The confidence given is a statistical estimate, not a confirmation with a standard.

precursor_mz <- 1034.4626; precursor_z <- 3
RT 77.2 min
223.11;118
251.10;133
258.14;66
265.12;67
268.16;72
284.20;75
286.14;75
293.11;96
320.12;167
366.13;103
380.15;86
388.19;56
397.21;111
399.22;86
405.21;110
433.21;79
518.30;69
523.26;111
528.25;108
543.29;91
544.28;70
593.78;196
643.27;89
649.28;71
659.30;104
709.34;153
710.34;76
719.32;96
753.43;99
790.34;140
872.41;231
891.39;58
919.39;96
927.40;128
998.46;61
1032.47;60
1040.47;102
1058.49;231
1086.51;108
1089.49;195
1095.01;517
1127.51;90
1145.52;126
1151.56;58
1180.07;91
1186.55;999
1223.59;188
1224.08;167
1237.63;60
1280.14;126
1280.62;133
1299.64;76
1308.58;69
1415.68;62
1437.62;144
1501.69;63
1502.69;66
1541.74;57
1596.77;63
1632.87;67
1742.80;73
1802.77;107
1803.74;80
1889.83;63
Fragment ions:
ion	m/z
y4	528.25
y5	643.27
y6	790.34
y7	919.39
y8	1032.47
y9	1089.49
y10	1186.55
y10^2+	593.78
y11	1299.64
y13	1501.69
b3	258.14
b5	523.26
b6	709.34
b7	872.41
b8	1058.49
b9	1145.52
b10	1308.58
b11	1437.62
b11^2+	719.32
b8-H2O	1040.47
b9-H2O	1127.51
SY-CO internal	223.11
SY internal	251.10
YE-CO internal	265.12
IPG internal	268.16
YE internal	293.11
YSD internal	366.13
SYE internal	380.15
PGLE internal	397.21
y13 isotope	1502.69
Sequence: VTGHQWYWSYEYSDIPGLEFDSYMK
Conf.: 99%
Modified residues: none; Elemental formula: C146H193N31O43S; Bonds covered: 17 of 24; Observed mass: 3100.366 Da; Order taken from the database: V1-G3, H4-Q5, S13-D14, S22-K25

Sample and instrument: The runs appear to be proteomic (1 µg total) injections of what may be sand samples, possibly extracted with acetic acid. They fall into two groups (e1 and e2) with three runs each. Proteins were proteolysed with trypsin. MS2 fragmentation method: HCD.